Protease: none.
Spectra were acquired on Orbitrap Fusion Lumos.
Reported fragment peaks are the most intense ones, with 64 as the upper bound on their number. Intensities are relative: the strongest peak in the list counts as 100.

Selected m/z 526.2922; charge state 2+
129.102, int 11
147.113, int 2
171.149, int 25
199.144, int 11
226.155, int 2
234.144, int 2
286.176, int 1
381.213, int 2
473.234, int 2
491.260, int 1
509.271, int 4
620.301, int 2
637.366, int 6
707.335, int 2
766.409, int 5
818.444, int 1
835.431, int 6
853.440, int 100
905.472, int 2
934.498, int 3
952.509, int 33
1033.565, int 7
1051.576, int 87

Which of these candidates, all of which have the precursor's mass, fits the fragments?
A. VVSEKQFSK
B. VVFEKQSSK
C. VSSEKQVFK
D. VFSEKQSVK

Candidate A: VVSEKQFSK. Matched b and y ions by option: 12 for A, 7 for B, 3 for C and 3 for D.

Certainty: very high, 99%
Assigned peaks:
y1: 147.113
y2: 234.144
y3: 381.213
y4: 509.271
y5: 637.366
y6: 766.409
y7: 853.440
y8: 952.509
b2: 199.144
b3: 286.176
b7: 818.444
b8: 905.472
y1-H2O: 129.102
y4-H2O: 491.260
y7-H2O: 835.431
y8-H2O: 934.498
a2: 171.149
precursor: 1051.576
int(SEKQ): 473.234